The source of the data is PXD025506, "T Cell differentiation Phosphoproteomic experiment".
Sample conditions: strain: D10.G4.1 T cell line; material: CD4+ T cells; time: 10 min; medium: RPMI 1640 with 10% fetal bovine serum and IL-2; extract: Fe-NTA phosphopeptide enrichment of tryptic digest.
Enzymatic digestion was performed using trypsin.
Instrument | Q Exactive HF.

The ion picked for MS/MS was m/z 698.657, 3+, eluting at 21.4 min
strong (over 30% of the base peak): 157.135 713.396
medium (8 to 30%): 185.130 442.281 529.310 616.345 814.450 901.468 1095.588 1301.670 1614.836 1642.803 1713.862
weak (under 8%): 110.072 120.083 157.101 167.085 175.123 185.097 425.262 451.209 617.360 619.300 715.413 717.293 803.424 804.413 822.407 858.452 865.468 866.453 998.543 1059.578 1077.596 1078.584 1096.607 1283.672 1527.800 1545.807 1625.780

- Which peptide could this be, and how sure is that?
  AIVS[Phospho]PFHS[Phospho]PPSTPSSPGIR - confident

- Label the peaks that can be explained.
  y7 at 713.396; a2 at 157.135; y4 at 442.281; y11 at 1095.588; y6 at 616.345; b2 at 185.130; y13-H3PO4 at 1301.670; y9 at 901.468; y8 at 814.450; y5 at 529.310; b8-H3PO4^2+ at 451.209; y10 at 998.543; y15-H3PO4 at 1545.807; y1 at 175.123; imm(H) at 110.072; y4-NH3 at 425.262; y15-H2O at 1625.780; y11-H2O at 1077.596; imm(F) at 120.083

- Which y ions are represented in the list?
  y1, y4, y5, y6, y7, y8, y9, y10 and y11.

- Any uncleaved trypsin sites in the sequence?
  None.